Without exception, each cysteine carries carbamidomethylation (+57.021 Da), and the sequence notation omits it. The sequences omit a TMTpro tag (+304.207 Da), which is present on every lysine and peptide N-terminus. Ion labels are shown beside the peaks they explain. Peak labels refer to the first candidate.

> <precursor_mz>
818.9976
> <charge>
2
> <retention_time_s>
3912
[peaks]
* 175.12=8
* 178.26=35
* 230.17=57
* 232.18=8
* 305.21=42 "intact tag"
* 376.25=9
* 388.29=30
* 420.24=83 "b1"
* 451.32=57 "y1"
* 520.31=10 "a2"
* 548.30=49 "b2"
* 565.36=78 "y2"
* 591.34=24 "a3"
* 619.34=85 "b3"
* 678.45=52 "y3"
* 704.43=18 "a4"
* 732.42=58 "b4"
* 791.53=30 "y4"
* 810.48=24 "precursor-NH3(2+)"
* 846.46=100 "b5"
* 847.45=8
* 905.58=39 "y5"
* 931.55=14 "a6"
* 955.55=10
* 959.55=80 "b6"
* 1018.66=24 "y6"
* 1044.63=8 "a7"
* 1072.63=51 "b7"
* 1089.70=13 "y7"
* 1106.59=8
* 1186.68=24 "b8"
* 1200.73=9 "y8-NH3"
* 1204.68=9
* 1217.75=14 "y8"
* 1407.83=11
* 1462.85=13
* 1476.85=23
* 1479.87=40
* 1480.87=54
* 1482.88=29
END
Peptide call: DQALNLLNK
Conf.: 99%
Competing matches: nothing close
Modified residues: only the fixed ones
Backbone bonds with an ion: 8 of 8
Source protein: Protein unc-45 homolog B (Unc45b, Q8CGY6)
Taxon: Mus musculus

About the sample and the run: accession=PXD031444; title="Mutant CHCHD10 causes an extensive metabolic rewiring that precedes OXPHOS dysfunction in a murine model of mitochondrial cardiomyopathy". organism=Mus musculus. Conditions of this sample: material: heart. Enzymatic digestion was performed using trypsin. For these measurements the instrument was Orbitrap Fusion Lumos and fragmentation was done by HCD.